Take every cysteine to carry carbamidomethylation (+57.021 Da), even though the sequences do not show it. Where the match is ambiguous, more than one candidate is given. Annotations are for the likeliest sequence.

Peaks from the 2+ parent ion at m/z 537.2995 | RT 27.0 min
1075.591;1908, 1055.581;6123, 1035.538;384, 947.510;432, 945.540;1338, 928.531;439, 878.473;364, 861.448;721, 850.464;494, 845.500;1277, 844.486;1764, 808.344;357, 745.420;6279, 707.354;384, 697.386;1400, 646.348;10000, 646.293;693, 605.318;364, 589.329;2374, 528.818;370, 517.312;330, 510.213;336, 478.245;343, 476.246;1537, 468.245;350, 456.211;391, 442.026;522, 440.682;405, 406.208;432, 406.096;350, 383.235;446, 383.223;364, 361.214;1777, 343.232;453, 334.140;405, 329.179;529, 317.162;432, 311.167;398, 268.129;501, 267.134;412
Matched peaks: 361.214 [y3 +VSR] | 476.246 [y4 +D] | 589.329 [y5 +L] | 646.348 [y6 +G] | 745.420 [y7 +V] | 844.486 [y8 +V] | 945.540 [y9 +T] | 329.179 [b3 +QTV] | 311.167 [b3-H2O] | 468.245 [b5-NH3]
Sequence: QTVVGLDVSR (99%)
PTMs: none | Formula: C45H80N14O16 | Error: -3.0 ppm | Share of listed intensity explained: 55% | Bonds covered: 7 of 9 | Protein's organism: Caulobacter vibrioides | Precursor neutral mass: 1072.584 Da | Residues whose order the peaks leave open: V8-R10

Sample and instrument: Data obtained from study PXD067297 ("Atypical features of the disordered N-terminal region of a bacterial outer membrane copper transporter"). Sample origin: Caulobacter vibrioides NA1000. Recorded for this sample: strain: NA1000; medium: PYE. Digestion of the proteins employed trypsin. The mass spectrometer was timsTOF Pro.